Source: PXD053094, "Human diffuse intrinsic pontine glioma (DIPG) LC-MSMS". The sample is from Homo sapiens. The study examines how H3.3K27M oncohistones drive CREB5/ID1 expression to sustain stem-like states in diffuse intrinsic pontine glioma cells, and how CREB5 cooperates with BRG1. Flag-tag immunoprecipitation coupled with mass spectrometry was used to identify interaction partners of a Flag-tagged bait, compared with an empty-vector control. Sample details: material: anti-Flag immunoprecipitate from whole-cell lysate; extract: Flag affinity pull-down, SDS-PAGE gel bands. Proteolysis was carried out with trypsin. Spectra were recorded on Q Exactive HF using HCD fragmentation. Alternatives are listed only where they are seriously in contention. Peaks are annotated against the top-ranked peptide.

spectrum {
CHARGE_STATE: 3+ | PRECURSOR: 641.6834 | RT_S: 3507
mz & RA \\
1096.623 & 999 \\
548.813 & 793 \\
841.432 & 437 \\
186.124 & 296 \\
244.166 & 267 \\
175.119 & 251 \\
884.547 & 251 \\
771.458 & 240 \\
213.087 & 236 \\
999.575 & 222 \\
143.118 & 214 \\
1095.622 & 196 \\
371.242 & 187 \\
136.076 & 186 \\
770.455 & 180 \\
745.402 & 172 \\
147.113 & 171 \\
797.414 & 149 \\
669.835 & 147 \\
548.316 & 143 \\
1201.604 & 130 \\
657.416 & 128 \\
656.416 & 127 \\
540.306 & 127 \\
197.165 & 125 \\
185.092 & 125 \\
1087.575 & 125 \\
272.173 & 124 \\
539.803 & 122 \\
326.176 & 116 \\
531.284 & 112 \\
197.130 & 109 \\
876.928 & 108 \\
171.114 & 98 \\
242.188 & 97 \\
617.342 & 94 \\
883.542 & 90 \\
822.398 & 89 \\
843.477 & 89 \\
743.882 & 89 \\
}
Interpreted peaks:
| m/z | ion |
|---|---|
| 147.113 | y(1) +K |
| 244.166 | y(2) +P |
| 531.284 | y(5) +GET |
| 745.402 | y(7) +TL |
| 1087.575 | y(11) |
| 1201.604 | y(12) +N |
| 669.835 | y(13)++ +H |
| 841.432 | y(16)++ +PVF |
| 242.188 | b(2) +KI |
Candidate: KIPVFHNGSTPTLGETPK
Match confidence: fairly high, 90%
Elemental formula: C87H139N23O26; Calculated monoisotopic mass: 1922.0262 Da; Precursor mass error: +1.1 ppm; Intensity explained: 21%; Bonds covered: 8 of 17; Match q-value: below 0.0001; Neutral mass: 1922.028 Da